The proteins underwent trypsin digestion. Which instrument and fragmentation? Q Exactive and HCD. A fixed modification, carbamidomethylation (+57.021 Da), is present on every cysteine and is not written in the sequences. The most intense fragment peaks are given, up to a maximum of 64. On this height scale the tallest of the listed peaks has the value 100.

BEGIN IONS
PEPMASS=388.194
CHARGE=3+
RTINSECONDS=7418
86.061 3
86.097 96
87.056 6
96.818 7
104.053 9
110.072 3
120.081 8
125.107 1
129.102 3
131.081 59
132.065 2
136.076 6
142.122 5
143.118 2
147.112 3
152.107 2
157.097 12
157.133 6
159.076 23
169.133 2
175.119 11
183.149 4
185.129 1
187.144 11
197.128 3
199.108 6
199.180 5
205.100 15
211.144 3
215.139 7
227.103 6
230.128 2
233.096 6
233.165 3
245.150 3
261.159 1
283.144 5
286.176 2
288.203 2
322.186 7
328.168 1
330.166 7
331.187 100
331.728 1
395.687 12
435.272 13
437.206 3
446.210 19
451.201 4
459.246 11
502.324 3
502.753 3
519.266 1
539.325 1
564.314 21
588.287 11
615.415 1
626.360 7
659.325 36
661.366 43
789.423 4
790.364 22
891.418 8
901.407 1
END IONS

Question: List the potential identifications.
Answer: SALTMAEHFR, very strong, 99%

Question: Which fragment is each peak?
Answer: L/I immonium at 86.097, M immonium at 104.053, H immonium at 110.072, F immonium at 120.081, a2 at 131.081, internal AL-CO at 157.133, b2 at 159.076, y1 at 175.119, internal AL at 185.129, internal LT-CO at 187.144, internal LT-H2O at 197.128, internal TM-CO at 205.100, internal LT at 215.139, y3^2 at 230.128, internal TM at 233.096, internal ALT at 286.176, y2 at 322.186, y5^2 at 330.166, y6^2 at 395.687, y7-H2O^2 at 437.206, y7^2 at 446.210, y3 at 459.246, y8^2 at 502.753, y4 at 588.287, y5 at 659.325, y6 at 790.364, y7 at 891.418

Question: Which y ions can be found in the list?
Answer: y1, y2, y3, y4, y5, y6, y7 and y8.

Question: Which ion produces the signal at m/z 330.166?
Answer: m/z 330.166 is labelled y5^2, which refers to the last 5 residues (AEHFR), charge 2+.